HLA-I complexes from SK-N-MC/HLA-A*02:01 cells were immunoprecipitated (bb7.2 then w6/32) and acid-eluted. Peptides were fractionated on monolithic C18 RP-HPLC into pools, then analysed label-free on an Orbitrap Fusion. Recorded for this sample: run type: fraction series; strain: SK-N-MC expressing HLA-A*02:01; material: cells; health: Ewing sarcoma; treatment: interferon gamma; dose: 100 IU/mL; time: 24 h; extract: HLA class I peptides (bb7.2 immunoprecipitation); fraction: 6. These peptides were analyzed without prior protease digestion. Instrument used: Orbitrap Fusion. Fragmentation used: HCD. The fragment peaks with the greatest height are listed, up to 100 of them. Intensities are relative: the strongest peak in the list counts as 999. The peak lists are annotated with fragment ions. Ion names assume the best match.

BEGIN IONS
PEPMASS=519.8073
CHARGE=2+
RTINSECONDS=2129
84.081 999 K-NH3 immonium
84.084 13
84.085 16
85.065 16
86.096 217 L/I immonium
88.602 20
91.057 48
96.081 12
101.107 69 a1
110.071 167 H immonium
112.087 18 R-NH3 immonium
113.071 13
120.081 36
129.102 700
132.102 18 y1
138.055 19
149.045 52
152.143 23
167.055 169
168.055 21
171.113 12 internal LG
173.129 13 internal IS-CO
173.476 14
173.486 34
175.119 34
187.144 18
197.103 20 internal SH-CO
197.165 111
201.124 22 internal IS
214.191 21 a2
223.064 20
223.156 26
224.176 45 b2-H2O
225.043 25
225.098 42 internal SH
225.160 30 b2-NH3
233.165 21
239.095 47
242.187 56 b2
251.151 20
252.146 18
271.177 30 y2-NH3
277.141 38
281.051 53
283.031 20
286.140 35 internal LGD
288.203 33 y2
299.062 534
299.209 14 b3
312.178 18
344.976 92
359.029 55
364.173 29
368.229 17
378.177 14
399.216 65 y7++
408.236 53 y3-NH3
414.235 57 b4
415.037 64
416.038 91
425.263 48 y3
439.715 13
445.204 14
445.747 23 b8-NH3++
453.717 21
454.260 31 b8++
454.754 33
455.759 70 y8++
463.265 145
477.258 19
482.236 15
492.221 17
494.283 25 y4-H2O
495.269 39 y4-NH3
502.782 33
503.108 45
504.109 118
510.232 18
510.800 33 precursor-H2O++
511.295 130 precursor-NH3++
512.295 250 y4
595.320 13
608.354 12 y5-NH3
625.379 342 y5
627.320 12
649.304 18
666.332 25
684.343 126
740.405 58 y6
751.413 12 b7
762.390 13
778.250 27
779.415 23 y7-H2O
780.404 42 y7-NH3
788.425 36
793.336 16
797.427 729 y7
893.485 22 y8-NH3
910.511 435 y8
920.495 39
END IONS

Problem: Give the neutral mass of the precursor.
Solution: 1037.600 Da, calculated as (m/z − 1.00728) × 2.

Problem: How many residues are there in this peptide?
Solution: Peptide length = 9 residues.

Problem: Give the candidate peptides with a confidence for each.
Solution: KLGDISHRL
Conf.: 99%
Other possibilities: n/a

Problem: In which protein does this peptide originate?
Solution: Centrosomal protein of 89 kDa (CEP89, Q96ST8), residues 664 to 672.

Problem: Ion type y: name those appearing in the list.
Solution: y1, y2, y3, y4, y5, y6, y7 and y8.